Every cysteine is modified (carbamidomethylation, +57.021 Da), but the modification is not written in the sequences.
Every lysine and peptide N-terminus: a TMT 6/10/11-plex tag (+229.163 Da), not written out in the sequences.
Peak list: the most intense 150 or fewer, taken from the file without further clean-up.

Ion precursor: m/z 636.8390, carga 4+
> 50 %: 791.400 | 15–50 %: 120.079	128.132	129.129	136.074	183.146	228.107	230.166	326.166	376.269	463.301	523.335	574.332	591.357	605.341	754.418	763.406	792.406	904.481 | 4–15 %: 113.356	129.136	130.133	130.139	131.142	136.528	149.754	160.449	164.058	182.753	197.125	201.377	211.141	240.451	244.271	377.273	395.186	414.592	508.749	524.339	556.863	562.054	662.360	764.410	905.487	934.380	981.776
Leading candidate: FLDGELPLDSFIDVYQSK, 90%
PTMs: only the fixed ones | Molecular formula: C113[13C]8H184N22[15N]2O35 | Theoretical neutral mass: 2543.3565 Da | Explained intensity: 70% | Backbone bonds with an ion: 8 of 17 | From protein: Vacuolar protein sorting-associated protein 37B (Vps37b, Q8R0J7) | Protein positions: 128-145 | Observed mass: 2543.327 Da
Explained peaks: y_1 at 376.269, y_2 at 463.301, y_3 at 591.357, y_4 at 754.418, b_3 at 605.341, b_4 at 662.360, b_5 at 791.400, b_6 at 904.481, y_3-NH3 at 574.332, a_5 at 763.406, int. LP-CO at 183.146, int. LP at 211.141, int. PLD at 326.166, imm(F) at 120.079, imm(Y) at 136.074, cleaved tag at 230.166, reporter at 128.132, reporter at 129.129, reporter at 129.136, reporter at 130.133, reporter at 130.139, reporter at 131.142, a_5+i at 764.410, b_5+i at 792.406, b_6+i at 905.487

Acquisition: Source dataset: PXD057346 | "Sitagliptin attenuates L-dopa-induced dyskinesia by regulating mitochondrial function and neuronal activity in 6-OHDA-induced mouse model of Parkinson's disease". Taxonomy: Mus musculus. Sample conditions: run type: fraction series; material: striatum; mixed conditions: vehicle + L-dopa and sitagliptin + L-dopa; fraction: fraction 07. The digestion used trypsin. MS instrument: Orbitrap Exploris 240 | fragmentation: HCD.